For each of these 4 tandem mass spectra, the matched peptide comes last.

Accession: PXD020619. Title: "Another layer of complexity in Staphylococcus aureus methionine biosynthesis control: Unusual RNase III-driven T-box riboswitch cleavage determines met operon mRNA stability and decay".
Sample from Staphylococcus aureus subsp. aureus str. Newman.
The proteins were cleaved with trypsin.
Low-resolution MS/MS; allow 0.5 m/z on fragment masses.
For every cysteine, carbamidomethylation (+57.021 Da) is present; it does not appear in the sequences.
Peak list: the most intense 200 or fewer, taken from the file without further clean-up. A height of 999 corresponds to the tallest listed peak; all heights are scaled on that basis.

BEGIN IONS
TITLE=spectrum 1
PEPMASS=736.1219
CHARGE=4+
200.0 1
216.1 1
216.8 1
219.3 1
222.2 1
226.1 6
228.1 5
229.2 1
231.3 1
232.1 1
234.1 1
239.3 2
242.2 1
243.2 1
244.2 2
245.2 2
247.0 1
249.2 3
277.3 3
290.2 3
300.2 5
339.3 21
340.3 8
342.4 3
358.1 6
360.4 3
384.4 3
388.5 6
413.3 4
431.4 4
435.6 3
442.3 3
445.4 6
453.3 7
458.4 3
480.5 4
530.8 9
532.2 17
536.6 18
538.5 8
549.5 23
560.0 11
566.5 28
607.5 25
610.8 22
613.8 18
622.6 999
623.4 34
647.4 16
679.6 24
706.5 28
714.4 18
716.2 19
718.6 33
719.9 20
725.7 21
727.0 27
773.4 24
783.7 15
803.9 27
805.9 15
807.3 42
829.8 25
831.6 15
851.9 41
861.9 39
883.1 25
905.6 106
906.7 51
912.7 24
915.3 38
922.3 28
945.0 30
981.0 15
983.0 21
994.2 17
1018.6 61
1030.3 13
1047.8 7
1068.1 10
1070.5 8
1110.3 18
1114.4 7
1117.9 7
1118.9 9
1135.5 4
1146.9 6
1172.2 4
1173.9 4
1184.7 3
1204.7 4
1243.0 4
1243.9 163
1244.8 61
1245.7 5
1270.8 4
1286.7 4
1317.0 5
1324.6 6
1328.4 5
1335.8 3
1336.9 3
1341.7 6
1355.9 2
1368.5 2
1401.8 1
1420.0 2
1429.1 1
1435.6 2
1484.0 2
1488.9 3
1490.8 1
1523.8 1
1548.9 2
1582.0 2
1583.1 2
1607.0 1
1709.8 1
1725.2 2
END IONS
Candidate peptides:
- YLQEICAVDQDFVKNPDVTVEAFLK - 0.90
Backbone bonds with an ion: 6 of 24; Observed mass: 2940.458 Da
Assignments: y5 = 607.5 | y6 = 706.5 | y15++ = 861.9 | y17++ = 983.0 | b15++ = 912.7 | b17++ = 1018.6

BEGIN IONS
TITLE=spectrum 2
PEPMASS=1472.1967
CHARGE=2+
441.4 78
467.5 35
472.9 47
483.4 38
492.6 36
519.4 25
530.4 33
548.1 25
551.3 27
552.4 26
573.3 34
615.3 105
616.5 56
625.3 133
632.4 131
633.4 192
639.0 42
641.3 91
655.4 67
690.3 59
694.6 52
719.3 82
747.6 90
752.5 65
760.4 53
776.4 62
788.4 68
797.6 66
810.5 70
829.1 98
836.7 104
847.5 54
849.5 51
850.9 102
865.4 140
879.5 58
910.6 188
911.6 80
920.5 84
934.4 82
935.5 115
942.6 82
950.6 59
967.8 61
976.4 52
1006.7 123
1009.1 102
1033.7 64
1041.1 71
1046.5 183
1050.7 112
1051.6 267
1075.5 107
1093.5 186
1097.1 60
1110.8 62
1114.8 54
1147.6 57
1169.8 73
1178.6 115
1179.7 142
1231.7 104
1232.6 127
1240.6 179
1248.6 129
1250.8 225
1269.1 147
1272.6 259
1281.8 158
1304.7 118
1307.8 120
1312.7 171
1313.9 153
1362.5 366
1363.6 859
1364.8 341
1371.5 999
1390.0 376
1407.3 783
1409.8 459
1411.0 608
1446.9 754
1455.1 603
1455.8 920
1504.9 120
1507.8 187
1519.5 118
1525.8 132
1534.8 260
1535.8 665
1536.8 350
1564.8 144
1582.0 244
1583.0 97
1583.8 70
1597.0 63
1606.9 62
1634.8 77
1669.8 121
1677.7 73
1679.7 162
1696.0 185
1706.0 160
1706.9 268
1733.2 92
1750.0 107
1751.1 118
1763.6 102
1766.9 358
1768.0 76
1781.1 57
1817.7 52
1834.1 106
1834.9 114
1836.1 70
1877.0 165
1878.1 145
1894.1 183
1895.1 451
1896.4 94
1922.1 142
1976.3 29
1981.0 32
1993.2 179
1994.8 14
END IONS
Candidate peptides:
- ADQSKEEFDKALGDAVESIYDASVNKN - 0.90
Backbone bonds with an ion: 11 of 26; Observed mass: 2942.379 Da
Assignments: y6 = 632.4 | y7 = 747.6 | y8 = 910.6 | y10 = 1110.8 | y13 = 1409.8 | y15 = 1582.0 | y18 = 1894.1 | b5 = 530.4 | b7 = 788.4 | b8 = 935.5 | b9 = 1050.7 | b10 = 1178.6 | b12 = 1362.5 | b14 = 1534.8 | b17 = 1834.1 | y14-NH3 = 1507.8 | y15-NH3 = 1564.8 | y18-NH3 = 1877.0 | b6-H2O = 641.3 | b11-H2O = 1231.7 | b11-NH3 = 1232.6 | a7 = 760.4 | y8 13C = 911.6 | y15 13C = 1583.0 | y18-NH3 13C = 1878.1

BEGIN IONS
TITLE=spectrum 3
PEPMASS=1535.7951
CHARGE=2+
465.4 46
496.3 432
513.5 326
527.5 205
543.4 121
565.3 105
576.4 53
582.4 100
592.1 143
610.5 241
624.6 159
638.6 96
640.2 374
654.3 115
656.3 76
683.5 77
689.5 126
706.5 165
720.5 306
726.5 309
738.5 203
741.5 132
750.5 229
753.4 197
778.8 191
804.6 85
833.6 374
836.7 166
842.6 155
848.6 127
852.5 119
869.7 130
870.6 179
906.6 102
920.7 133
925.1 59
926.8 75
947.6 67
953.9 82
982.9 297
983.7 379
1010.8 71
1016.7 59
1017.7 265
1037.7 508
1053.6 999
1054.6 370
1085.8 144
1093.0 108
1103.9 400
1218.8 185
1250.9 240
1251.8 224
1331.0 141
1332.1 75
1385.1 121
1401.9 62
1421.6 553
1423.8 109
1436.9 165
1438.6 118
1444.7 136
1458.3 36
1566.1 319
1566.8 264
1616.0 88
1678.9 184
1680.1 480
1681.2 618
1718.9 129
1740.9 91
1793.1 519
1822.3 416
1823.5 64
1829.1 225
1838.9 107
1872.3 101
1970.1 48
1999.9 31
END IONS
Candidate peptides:
- AVENVNEIIAPEIIEGEFSVLDQVSIDK - 0.90
Backbone bonds with an ion: 12 of 27; Observed mass: 3069.576 Da
Assignments: y6 = 689.5 | y7 = 804.6 | y9 = 1016.7 | y10 = 1103.9 | y11 = 1250.9 | y13 = 1436.9 | y14 = 1566.1 | y15 = 1678.9 | b5 = 513.5 | b8 = 869.7 | b9 = 982.9 | b10 = 1053.6 | y5-H2O = 543.4 | y10-H2O = 1085.8 | y20-H2O++ = 1093.0 | b5-NH3 = 496.3 | b6-NH3 = 610.5 | b7-H2O = 738.5 | b8-NH3 = 852.5 | b10 13C = 1054.6

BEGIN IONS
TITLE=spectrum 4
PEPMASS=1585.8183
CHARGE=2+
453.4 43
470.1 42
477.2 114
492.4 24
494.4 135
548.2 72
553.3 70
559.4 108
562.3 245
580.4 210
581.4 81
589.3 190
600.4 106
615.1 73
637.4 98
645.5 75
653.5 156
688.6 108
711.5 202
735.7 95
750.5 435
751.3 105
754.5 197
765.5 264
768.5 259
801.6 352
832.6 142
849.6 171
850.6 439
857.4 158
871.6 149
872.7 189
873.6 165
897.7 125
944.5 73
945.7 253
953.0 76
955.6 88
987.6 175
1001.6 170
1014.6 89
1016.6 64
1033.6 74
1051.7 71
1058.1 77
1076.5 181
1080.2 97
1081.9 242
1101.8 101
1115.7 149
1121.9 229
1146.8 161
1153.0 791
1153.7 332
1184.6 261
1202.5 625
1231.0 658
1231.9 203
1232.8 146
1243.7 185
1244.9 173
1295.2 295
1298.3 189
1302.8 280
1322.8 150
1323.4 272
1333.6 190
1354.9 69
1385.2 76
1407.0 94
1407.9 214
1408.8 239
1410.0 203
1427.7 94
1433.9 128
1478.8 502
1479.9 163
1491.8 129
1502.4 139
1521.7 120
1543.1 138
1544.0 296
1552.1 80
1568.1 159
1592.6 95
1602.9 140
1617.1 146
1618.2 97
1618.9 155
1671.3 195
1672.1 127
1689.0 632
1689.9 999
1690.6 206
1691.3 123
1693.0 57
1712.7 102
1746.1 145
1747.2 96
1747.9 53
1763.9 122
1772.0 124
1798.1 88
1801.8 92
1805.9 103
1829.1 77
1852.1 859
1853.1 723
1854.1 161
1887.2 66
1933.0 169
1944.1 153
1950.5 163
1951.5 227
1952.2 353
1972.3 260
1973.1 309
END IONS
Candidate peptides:
- SYFEALGVPAGQVYPIAYEKDAIELIADK - 0.99
Backbone bonds with an ion: 14 of 28; Observed mass: 3169.622 Da
Assignments: y5 = 559.4 | y6 = 688.6 | y7 = 801.6 | y8 = 872.7 | y9 = 987.6 | y10 = 1115.7 | y12 = 1407.9 | y13 = 1478.8 | y15 = 1689.0 | y16 = 1852.1 | y21++ = 1153.0 | y22++ = 1202.5 | y23++ = 1231.0 | y25++ = 1322.8 | b6 = 711.5 | b7 = 768.5 | b16 = 1693.0 | b17 = 1763.9 | b7-H2O = 750.5 | b8-H2O = 849.6 | b13-NH3 = 1302.8 | b7-H2O 13C = 751.3 | y13 13C = 1479.9 | y16 13C = 1853.1